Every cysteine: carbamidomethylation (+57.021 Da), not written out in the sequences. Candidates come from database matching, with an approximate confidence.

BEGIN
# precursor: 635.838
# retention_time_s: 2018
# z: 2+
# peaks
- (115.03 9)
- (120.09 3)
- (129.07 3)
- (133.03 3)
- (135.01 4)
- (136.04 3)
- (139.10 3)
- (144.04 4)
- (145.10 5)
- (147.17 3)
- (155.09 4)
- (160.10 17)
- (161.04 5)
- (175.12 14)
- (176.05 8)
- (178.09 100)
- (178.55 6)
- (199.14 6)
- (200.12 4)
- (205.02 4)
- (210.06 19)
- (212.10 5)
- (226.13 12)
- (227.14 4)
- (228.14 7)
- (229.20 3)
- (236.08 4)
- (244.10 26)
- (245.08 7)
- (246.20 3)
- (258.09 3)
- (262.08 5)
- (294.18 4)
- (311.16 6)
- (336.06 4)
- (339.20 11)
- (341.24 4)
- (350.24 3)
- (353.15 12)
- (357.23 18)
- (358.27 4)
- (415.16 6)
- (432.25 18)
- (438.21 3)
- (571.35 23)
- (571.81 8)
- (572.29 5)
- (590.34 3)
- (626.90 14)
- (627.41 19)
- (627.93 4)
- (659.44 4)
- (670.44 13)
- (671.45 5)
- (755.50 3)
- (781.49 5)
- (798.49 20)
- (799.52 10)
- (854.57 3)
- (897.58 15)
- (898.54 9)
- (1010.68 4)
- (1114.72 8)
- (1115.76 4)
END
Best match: ENLVQVRPCR, probability 0.99
Mods: only the fixed ones
Formula: C52H91N19O16S
Calculated monoisotopic mass: 1269.6612 Da
Cleavages seen: 5 of 9
Precursor neutral mass: 1269.661 Da
Peak annotations: 175.12 -> y1, 432.25 -> y3, 571.81 -> y9^2+, 244.10 -> b2, 357.23 -> b3, 415.16 -> y3-17, 670.44 -> y5-17, 798.49 -> y6-17, 897.58 -> y7-17, 226.13 -> b2-18, 339.20 -> b3-18, 438.21 -> b4-18, 626.90 -> precursor-18^2+, 358.27 -> b3 13C, 671.45 -> y5-17 13C, 799.52 -> y6-17 13C, 898.54 -> y7-17 13C

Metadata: Digestion enzyme: trypsin. Fragmentation = HCD. Fragment masses are of low resolution, good to about 0.5 m/z.